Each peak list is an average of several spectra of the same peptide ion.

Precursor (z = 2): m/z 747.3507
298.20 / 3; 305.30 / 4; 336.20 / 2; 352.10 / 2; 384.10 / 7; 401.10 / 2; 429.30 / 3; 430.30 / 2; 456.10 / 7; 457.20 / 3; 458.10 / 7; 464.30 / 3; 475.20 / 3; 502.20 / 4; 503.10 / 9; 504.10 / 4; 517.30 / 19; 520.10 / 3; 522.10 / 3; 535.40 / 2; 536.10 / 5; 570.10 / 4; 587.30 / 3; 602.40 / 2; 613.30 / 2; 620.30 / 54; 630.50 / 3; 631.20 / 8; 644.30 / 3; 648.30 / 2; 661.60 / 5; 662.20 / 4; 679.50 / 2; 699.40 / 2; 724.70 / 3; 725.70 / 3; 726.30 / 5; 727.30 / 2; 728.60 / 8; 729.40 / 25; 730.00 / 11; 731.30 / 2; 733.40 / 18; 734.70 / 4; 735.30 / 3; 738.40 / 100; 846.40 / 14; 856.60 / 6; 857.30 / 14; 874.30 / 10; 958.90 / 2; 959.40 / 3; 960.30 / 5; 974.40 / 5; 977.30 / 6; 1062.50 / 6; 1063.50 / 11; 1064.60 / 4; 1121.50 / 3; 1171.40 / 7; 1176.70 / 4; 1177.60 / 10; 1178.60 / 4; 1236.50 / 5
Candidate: QEDFQLLCPDGTK
ID confidence: 99%
Other candidates: none in contention
Mods: none
Calculated mass: 1492.6868 Da
Matched intensity: 59%
Ions assigned: 305.30 y3; 502.20 b4-H2O; 503.10 b4-NH3; 517.30 y5; 520.10 b4; 620.30 y6; 631.20 b5-NH3; 648.30 b5; 733.40 y7; 738.40 prec-H2O^2+; 846.40 y8; 857.30 b7-NH3; 874.30 b7; 959.40 b8-H2O; 960.30 b8-NH3; 974.40 y9; 977.30 b8; 1121.50 y10; 1171.40 b10-H2O; 1236.50 y11

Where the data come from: The sample was obtained from Rattus norvegicus. Fragmentation was done with CID. Fragment tolerance: 0.5 m/z.